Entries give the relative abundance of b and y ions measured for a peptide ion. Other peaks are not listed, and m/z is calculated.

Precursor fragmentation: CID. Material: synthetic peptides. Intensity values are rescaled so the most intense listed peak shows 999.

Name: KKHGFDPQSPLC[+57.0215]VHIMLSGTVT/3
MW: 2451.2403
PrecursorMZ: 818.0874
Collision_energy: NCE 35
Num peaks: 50
257.197 22 b_2
320.182 23 y_3
357.190 28 b_6(2+)
377.203 18 y_4
394.256 9 b_3
451.278 16 b_4
464.235 22 y_5
479.755 25 y_9(2+)
513.262 99 b_9(2+)
529.289 40 y_10(2+)
561.788 9 b_10(2+)
577.319 97 y_6
598.346 72 b_5
609.305 93 y_11(2+)
618.330 82 b_11(2+)
698.346 172 b_12(2+)
708.360 154 y_7
713.373 610 b_6
714.373 248 y_13(2+)
747.880 178 b_13(2+)
757.889 330 y_14(2+)
810.426 19 b_7
821.444 16 y_8
821.918 28 y_15(2+)
870.445 721 y_16(2+)
872.951 235 b_15(2+)
927.958 47 y_17(2+)
938.471 303 b_16(2+)
938.484 303 b_8
958.503 108 y_9
995.013 459 b_17(2+)
1001.492 97 y_18(2+)
1025.516 172 b_9
1030.003 128 y_19(2+)
1038.530 390 b_18(2+)
1057.571 177 y_10
1067.040 269 b_19(2+)
1098.532 164 y_20(2+)
1117.564 999 b_20(2+)
1122.569 90 b_10
1162.580 194 y_21(2+)
1167.098 473 b_21(2+)
1217.602 31 y_11
1235.653 13 b_11
1330.686 15 y_12
1395.684 4 b_12
1427.739 35 y_13
1494.752 4 b_13
1514.771 18 y_14
1739.882 5 y_16

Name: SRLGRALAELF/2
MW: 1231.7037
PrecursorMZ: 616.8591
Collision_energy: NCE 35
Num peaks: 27
244.140 53 b_2
279.170 59 y_2
285.677 52 b_5(2+)
321.196 27 b_6(2+)
357.224 14 b_3
377.738 44 b_7(2+)
408.213 4 y_3
410.240 2 y_7(2+)
413.256 110 b_8(2+)
414.246 12 b_4
438.751 6 y_8(2+)
477.778 999 b_9(2+)
479.250 2 y_4
495.293 8 y_9(2+)
534.320 236 b_10(2+)
570.347 42 b_5
573.343 31 y_10(2+)
592.334 8 y_5
641.384 8 b_6
663.371 14 y_6
754.468 9 b_7
819.472 11 y_7
825.505 18 b_8
876.494 57 y_8
954.548 9 b_9
989.578 179 y_9
1067.632 8 b_10

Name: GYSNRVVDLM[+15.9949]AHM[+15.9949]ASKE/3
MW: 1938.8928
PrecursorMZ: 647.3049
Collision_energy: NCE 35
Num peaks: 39
221.092 18 b_2
276.155 54 y_2
308.124 10 b_3
339.172 20 b_6(2+)
359.663 37 y_6(2+)
363.187 56 y_3
395.182 46 y_7(2+)
422.167 16 b_4
434.225 80 y_4
446.220 21 b_8(2+)
468.699 52 y_8(2+)
502.762 52 b_9(2+)
525.241 677 y_9(2+)
576.279 161 b_10(2+)
578.268 88 b_5
581.260 199 y_5
611.798 109 b_11(2+)
632.289 122 y_11(2+)
677.337 82 b_6
680.327 115 b_12(2+)
681.823 39 y_12(2+)
718.319 163 y_6
753.845 203 b_13(2+)
776.405 117 b_7
789.356 466 y_7
789.364 466 b_14(2+)
816.895 48 y_14(2+)
832.880 509 b_15(2+)
860.411 214 y_15(2+)
891.432 804 b_8
896.927 463 b_16(2+)
936.391 57 y_8
1004.516 81 b_9
1049.475 999 y_9
1151.551 45 b_10
1164.502 22 y_10
1222.589 67 b_11
1263.571 1 y_11
1359.647 10 b_12

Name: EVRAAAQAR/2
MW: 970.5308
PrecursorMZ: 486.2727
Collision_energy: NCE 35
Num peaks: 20
175.119 26 y_1
229.118 16 b_2
246.156 21 y_2
294.167 4 y_6(2+)
299.669 16 b_6(2+)
363.698 13 b_7(2+)
372.217 22 y_7(2+)
374.215 30 y_3
385.219 30 b_3
399.217 6 b_8(2+)
421.751 999 y_8(2+)
445.252 64 y_4
516.289 54 y_5
527.294 41 b_5
587.326 121 y_6
598.331 5 b_6
726.389 34 b_7
743.427 3 y_7
797.426 39 b_8
842.495 15 y_8

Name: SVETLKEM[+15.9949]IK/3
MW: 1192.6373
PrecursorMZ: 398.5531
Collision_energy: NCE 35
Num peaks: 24
147.113 2 y_1
187.108 70 b_2
204.120 1 y_3(2+)
260.197 1 y_2
316.150 3 b_3
329.692 2 b_6(2+)
332.689 6 y_5(2+)
389.231 16 y_6(2+)
394.213 1 b_7(2+)
407.232 2 y_3
417.198 2 b_4
439.754 43 y_7(2+)
467.731 1 b_8(2+)
504.276 999 y_8(2+)
524.273 1 b_9(2+)
530.282 2 b_5
536.275 7 y_4
553.810 52 y_9(2+)
658.377 1 b_6
664.370 2 y_5
777.454 1 y_6
787.420 1 b_7
878.502 1 y_7
934.455 1 b_8

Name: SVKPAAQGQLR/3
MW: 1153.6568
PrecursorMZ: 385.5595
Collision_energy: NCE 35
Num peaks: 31
144.605 1 y_2(2+)
175.119 35 y_1
187.108 239 b_2
208.634 9 y_3(2+)
237.145 33 y_4(2+)
242.150 3 b_5(2+)
277.668 119 b_6(2+)
288.203 58 y_2
301.174 187 y_5(2+)
315.203 10 b_3
336.693 37 y_6(2+)
341.698 510 b_7(2+)
370.208 70 b_8(2+)
372.212 6 y_7(2+)
412.255 14 b_4
416.262 68 y_3
420.738 54 y_8(2+)
434.238 29 b_9(2+)
473.283 638 y_4
483.293 51 b_5
484.785 999 y_9(2+)
490.780 15 b_10(2+)
534.320 22 y_10(2+)
554.330 188 b_6
601.342 49 y_5
672.379 1 y_6
682.388 23 b_7
739.410 4 b_8
743.416 1 y_7
840.469 1 y_8
867.468 1 b_9

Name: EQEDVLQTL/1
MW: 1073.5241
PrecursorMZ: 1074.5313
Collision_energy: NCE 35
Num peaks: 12
361.208 13 y_3
387.151 16 b_3
474.292 48 y_4
502.178 19 b_4
573.361 33 y_5
601.246 151 b_5
688.388 60 y_6
714.330 223 b_6
817.430 76 y_7
842.389 190 b_7
943.437 111 b_8
945.489 999 y_8

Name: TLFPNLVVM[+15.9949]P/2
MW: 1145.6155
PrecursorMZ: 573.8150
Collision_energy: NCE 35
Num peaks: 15
215.139 96 b_2
263.106 266 y_2
362.174 367 y_3
362.207 367 b_3
459.260 201 b_4
461.243 860 y_4
573.303 14 b_5
574.327 12 y_5
686.387 999 b_6
688.370 59 y_6
785.423 735 y_7
785.456 735 b_7
884.524 712 b_8
932.491 132 y_8
1031.559 920 b_9

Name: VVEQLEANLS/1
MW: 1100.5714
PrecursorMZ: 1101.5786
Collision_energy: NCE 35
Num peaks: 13
328.187 3 b_3
404.214 1 y_4
456.245 26 b_4
533.257 4 y_5
569.329 38 b_5
646.341 17 y_6
698.372 84 b_6
769.409 136 b_7
774.399 14 y_7
883.452 295 b_8
903.442 18 y_8
996.536 999 b_9
1002.510 1 y_9

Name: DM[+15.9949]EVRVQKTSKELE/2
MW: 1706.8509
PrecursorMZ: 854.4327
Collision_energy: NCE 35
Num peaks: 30
261.145 55 y_2
263.070 14 b_2
390.187 15 y_3
392.112 61 b_3
491.181 17 b_4
518.282 92 y_4
531.295 36 y_9(2+)
552.279 24 b_9(2+)
605.314 28 y_5
609.346 69 y_10(2+)
647.282 443 b_5
706.362 99 y_6
723.402 357 y_12(2+)
724.364 286 b_12(2+)
746.350 99 b_6
780.906 999 b_13(2+)
796.919 263 y_13(2+)
834.457 159 y_7
874.409 44 b_7
962.515 52 y_8
1002.504 91 b_8
1061.584 470 y_9
1103.551 23 b_9
1190.583 72 b_10
1217.685 43 y_10
1316.753 48 y_11
1318.678 39 b_11
1445.796 34 y_12
1447.721 37 b_12
1560.805 11 b_13